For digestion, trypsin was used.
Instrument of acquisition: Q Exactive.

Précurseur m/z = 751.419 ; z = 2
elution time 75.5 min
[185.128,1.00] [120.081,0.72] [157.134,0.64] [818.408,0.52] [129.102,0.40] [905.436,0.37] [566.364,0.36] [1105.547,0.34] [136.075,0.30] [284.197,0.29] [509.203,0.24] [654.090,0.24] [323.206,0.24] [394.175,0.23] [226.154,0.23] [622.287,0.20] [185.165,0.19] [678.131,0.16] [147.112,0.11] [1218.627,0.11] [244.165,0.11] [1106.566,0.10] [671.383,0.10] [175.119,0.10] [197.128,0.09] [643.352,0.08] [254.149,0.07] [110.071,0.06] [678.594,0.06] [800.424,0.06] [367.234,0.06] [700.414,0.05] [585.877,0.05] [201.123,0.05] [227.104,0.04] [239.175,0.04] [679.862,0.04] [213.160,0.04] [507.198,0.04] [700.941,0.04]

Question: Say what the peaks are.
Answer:
* 147.112 = y1 +K
* 394.175 = y3 +SC(cam)
* 509.203 = y4 +D
* 622.287 = y5 +L
* 818.408 = y7 +PV
* 905.436 = y8 +S
* 1105.547 = y10 +SL
* 1218.627 = y11 +I
* 185.128 = b2 +AL
* 284.197 = b3 +V
* 129.102 = y1-H2O
* 157.134 = a2
* 185.165 = int(LV-CO)
* 197.128 = int(PV)
* 201.123 = int(IS)
* 213.160 = int(LV)

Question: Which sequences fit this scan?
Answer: ALVISLSPVLDSC(cam)K
Estimated confidence: near certain, 99%

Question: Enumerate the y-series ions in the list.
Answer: y1, y3, y4, y5, y7, y8, y10 and y11.

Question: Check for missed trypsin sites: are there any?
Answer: None.